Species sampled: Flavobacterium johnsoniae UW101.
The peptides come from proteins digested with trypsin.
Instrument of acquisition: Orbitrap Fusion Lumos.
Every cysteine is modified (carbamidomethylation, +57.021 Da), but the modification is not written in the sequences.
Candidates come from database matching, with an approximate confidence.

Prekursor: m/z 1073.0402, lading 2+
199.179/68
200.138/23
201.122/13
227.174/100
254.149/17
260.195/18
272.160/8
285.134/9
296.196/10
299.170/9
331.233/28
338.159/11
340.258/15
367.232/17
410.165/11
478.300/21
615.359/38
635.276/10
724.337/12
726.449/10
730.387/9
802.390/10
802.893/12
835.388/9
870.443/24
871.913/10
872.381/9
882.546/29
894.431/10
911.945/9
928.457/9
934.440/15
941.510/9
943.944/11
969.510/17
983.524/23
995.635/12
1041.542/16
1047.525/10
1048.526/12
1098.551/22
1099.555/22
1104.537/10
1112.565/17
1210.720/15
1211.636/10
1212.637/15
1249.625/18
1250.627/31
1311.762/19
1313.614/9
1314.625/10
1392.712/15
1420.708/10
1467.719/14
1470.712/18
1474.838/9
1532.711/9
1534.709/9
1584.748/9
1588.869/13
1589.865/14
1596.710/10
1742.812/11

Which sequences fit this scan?
  LLLSANGYHEIGM[Oxidation]DHFALK, 99%

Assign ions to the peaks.
199.179 -> a2, 227.174 -> b2, 254.149 -> internal LSA-H2O, 260.195 -> y2, 272.160 -> internal LSA, 331.233 -> y3, 340.258 -> b3, 478.300 -> y4, 615.359 -> y5, 730.387 -> y6, 870.443 -> y8-CH4SO, 934.440 -> y8, 941.510 -> a9, 969.510 -> b9, 983.524 -> y9-CH4SO, 1047.525 -> y9, 1048.526 -> y9 iso1, 1098.551 -> b10, 1099.555 -> b10 iso1, 1112.565 -> y10-CH4SO, 1211.636 -> b11, 1249.625 -> y11-CH4SO, 1313.614 -> y11, 1314.625 -> y11 iso1

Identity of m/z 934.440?
The peak at m/z 934.440 is the ion y8, which here means the last 8 residues (GMDHFALK), charge 1+.

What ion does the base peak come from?
Identity of m/z 227.174: b2 - the first 2 residues (LL), charge 1+.